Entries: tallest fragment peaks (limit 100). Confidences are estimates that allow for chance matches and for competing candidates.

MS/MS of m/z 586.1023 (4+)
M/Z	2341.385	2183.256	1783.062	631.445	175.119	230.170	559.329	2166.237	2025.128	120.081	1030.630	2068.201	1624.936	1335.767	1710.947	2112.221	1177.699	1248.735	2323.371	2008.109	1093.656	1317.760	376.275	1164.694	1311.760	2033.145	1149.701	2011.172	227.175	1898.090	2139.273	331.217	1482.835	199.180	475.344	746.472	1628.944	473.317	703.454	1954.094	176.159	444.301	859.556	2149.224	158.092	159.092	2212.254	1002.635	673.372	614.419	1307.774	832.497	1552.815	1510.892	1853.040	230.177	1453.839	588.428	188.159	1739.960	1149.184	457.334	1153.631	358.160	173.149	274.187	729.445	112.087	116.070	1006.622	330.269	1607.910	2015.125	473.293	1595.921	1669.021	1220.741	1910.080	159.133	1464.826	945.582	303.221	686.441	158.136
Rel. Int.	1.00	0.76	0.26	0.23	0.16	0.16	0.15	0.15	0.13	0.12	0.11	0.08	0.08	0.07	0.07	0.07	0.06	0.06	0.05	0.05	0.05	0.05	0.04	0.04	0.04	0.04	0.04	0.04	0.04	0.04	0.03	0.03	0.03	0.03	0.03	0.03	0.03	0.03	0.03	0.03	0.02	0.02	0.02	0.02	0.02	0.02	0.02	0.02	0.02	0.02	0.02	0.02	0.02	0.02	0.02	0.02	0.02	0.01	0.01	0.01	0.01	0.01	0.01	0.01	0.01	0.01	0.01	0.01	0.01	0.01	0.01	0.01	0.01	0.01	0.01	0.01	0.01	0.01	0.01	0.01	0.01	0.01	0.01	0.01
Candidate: (+229.16)-TLN(+0.98)NK(+229.16)FASFIDK(+229.16)VR
Match confidence: 98%
Modified residues: a TMT 6/10/11-plex tag on the N-terminus, deamidation on N3, a TMT 6/10/11-plex tag on K5 and a TMT 6/10/11-plex tag on K12 | Theoretical neutral mass: 2340.3774 Da | Backbone bonds with an ion: 13 of 13 | Measured neutral mass: 2340.380 Da | Residues the ladder does not order: none
Labelled peaks:
p+	2341.39
y11+	1783.06
y3+	631.45
y1+	175.12
tag ion	230.17
b3+	559.33
imm F	120.08
b5+	1030.63
b12+	2068.20
b8+	1335.77
b11+	1710.95
b6+	1177.70
b7+	1248.74
y7+	1093.66
b8-H2O+	1317.76
y8+	1164.69
y9+	1311.76
a6+	1149.70
y13+	2011.17
y12+	1898.09
b1+	331.22
b9+	1482.84
y4+	746.47
b2+	444.30
y5+	859.56
y1-NH3+	158.09
a5+	1002.64
b4+	673.37
y3-NH3+	614.42
a8+	1307.77
y2+	274.19
y4-NH3+	729.45
imm R-NH3	112.09
y6+	1006.62
b10+	1595.92
y10+	1669.02
a7+	1220.74
b9-H2O+	1464.83
a1+	303.22

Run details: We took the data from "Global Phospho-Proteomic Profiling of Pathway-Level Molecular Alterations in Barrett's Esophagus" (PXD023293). The biological material was derived from Homo sapiens. Experimental condition: material: esophageal biopsy; multiplexed: Barrett's esophagus, paired adjacent normal and non-Barrett's control biopsies. Digestion of the proteins employed trypsin. What were the spectra measured on? Q Exactive HF-X. Fragment peaks have been charge-reduced to 1+ wherever their charge could be determined.